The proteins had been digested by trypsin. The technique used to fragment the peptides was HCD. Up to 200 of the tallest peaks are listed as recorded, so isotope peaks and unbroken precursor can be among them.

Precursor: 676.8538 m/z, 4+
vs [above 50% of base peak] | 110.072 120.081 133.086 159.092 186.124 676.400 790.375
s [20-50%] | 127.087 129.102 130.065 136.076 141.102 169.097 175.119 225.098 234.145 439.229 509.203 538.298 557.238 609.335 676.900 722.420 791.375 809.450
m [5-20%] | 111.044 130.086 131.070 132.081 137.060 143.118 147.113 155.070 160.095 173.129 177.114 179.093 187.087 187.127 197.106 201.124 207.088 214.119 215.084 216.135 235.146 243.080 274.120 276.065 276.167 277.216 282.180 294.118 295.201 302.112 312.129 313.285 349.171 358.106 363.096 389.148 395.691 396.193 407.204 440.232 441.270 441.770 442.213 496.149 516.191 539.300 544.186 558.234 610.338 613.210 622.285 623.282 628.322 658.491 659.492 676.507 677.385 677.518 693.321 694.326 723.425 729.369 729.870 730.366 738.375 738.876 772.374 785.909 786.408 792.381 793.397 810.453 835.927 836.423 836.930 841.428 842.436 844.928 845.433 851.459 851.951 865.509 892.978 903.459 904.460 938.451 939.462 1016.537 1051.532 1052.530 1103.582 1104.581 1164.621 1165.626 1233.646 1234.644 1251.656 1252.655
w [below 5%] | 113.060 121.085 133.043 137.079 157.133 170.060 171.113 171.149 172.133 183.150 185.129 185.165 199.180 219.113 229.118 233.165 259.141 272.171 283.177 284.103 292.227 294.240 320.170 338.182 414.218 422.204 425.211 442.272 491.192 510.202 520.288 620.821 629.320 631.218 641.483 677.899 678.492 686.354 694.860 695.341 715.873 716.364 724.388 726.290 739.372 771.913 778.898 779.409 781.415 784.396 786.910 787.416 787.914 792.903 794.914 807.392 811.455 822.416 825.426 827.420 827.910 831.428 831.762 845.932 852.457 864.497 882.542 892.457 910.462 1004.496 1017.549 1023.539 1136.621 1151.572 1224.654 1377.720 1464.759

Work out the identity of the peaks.
147.113 -> y1 +K | 234.145 -> y2 +S | 349.171 -> y3 +D | 509.203 -> y4 +C[Carbamidomethyl] | 622.285 -> y5 +L | 693.321 -> y6 +A | 790.375 -> y7 +P | 395.691 -> y7^2+ | 903.459 -> y8 +L | 1016.537 -> y9 +L | 1103.582 -> y10 +S | 620.821 -> y11^2+ +H | 414.218 -> y11^3+ | 214.119 -> b2 +NV | 841.428 -> b7 | 1004.496 -> b8 +Y | 1151.572 -> b9 +F | 1377.720 -> b11 +LL | 1464.759 -> b12 +S | 844.928 -> b14^2+ +HS | 129.102 -> y1-H2O | 130.086 -> y1-NH3 | 216.135 -> y2-H2O | 491.192 -> y4-H2O | 792.903 -> b13-NH3^2+ | 835.927 -> b14-H2O^2+ | 186.124 -> a2 | 141.102 -> int. PA-CO | 157.133 -> int. AL-CO | 169.097 -> int. PA | 173.129 -> int. LS-CO | 185.129 -> int. AL | 201.124 -> int. LS | 207.088 -> int. SH-H2O | 225.098 -> int. SH | 229.118 -> int. LD | 274.120 -> int. LC[Carbamidomethyl] | 276.065 -> int. C[Carbamidomethyl]D | 282.180 -> int. LPA | 294.118 -> int. SHS-H2O | 312.129 -> int. SHS | 320.170 -> int. LSH-H2O | 338.182 -> int. LSH | 363.096 -> int. C[Carbamidomethyl]DS | 389.148 -> int. LC[Carbamidomethyl]D | 425.211 -> int. LSHS | 442.213 -> int. PALC[Carbamidomethyl] | 557.238 -> int. PALC[Carbamidomethyl]D | 110.072 -> imm. H | 120.081 -> imm. F | 133.043 -> imm. C(cam) | 136.076 -> imm. Y | 159.092 -> imm. W | 121.085 -> imm. F isotope | 137.079 -> imm. Y isotope | 160.095 -> imm. W isotope | 187.127 -> a2 isotope | 235.146 -> y2 isotope | 396.193 -> y7^2+ isotope | 510.202 -> y4 isotope | 694.326 -> y6 isotope | 791.375 -> y7 isotope | 792.381 -> y7 2nd isotope | 836.423 -> b14-H2O^2+ isotope | 836.930 -> b14-H2O^2+ 2nd isotope | 842.436 -> b7 isotope | 845.433 -> b14^2+ isotope | 845.932 -> b14^2+ 2nd isotope | 904.460 -> y8 isotope | 1017.549 -> y9 isotope | 1104.581 -> y10 isotope

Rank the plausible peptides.
NVGWRLDYFLLSHSLLPALC[Carbamidomethyl]DSK, 0.99

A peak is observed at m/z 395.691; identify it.
m/z 395.691 represents y7^2+, namely the last 7 residues (PALCDSK), charge 2+.

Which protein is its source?
DNA repair nuclease/redox regulator APEX1 (APEX1, P27695), residues 277 to 299.